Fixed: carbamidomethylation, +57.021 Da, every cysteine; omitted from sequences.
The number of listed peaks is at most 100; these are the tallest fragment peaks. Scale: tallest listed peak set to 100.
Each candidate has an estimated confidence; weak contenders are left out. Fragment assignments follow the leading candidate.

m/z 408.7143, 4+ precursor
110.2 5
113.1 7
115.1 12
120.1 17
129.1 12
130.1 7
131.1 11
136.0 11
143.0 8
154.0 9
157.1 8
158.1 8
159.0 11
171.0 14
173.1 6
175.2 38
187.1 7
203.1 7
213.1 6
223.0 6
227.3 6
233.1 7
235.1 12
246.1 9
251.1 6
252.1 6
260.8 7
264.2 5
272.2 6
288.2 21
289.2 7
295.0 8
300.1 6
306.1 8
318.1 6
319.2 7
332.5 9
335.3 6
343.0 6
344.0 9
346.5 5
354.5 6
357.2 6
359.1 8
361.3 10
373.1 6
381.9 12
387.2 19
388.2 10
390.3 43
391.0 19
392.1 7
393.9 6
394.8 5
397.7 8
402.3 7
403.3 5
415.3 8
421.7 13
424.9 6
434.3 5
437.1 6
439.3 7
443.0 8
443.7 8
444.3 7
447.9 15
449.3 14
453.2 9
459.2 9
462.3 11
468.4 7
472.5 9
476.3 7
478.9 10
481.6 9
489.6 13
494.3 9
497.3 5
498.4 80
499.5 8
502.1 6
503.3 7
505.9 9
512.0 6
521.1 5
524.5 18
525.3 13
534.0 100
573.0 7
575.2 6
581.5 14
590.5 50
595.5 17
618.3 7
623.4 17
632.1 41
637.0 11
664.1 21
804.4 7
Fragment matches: 534.0 y9++ | 498.4 y8++ | 590.5 y10++ | 390.3 y6++ | 175.2 y1+ | 288.2 y2+ | 664.1 y11++ or b12-H2O++ | 387.2 y3+ | 623.4 y5+ | 447.9 y7++ | 131.1 a2+ | 159.0 b2+ | 453.2 b4+ | 306.1 b3+ | 157.1 y1-H2O+
Candidates, best first:
* ASM(ox)M(ox)LATDRVHVLR | 99%
Chemical formula: C67H118N22O21S2
Calculated monoisotopic mass: 1630.8283 Da
Matched intensity: 38%
Cleavages seen: 11 of 13
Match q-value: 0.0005

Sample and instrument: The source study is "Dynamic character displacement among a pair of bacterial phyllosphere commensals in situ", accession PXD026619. Species listed for the study: Rhizobium sp. Leaf68 and Sphingomonas sp. Leaf257. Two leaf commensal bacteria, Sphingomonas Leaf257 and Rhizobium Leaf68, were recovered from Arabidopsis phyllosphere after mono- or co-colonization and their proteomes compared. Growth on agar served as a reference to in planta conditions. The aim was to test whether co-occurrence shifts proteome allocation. The digesting enzyme was trypsin. Recorded with HCD fragmentation (instrument: Orbitrap Fusion). Fragment tolerance: 0.5 m/z.